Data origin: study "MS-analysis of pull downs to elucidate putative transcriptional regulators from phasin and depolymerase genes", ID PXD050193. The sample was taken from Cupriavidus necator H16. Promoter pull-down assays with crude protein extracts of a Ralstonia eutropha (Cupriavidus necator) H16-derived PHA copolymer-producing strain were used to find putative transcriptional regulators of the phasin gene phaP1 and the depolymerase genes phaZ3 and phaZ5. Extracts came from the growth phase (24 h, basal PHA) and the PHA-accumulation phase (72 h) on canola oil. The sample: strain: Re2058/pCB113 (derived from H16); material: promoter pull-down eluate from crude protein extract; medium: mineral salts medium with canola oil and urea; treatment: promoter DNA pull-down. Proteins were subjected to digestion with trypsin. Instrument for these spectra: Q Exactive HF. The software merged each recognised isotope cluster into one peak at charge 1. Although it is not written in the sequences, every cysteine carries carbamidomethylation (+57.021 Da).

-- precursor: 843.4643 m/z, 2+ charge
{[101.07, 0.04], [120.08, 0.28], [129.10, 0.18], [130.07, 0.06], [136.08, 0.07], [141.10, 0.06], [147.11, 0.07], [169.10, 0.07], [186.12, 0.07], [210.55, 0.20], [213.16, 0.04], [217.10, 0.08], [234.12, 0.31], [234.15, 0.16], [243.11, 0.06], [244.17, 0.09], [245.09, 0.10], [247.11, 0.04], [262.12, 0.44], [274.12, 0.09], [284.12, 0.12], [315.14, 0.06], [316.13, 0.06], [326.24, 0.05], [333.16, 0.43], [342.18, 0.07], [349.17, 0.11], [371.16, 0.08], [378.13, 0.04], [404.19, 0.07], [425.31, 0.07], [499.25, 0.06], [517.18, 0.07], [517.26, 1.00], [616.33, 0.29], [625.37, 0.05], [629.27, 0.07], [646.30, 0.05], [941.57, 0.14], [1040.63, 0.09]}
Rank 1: NFAANQVVLIVPADSK [0.99]
Modifications: none
Elemental formula: C76H124N20O23
Calculated monoisotopic mass: 1684.9148 Da
Precursor error: -0.5 ppm
Backbone bonds with an ion: 10 of 15
Ions assigned: 517.26: y5+, 262.12: b2+, 333.16: b3+, 234.12: a2+, 616.33: y6+, 120.08: Imm-F, 129.10: y1-H2O+, 234.15: y2+, 941.57: y9+, 284.12: int PAD, 349.17: y3+, 245.09: b2-NH3+, 1040.63: y10+, 371.16: int PADS, 629.27: b6-NH3+, 147.11: y1+, 404.19: b4+, 169.10: int PA, 342.18: int NQV, 425.31: int VVLI, 243.11: int NQ, 316.13: b3-NH3+, 499.25: y5-H2O+, 141.10: int PA-CO, 315.14: b3-H2O+, 326.24: int VLI, 646.30: b6+, 101.07: Imm-Q, 213.16: int VL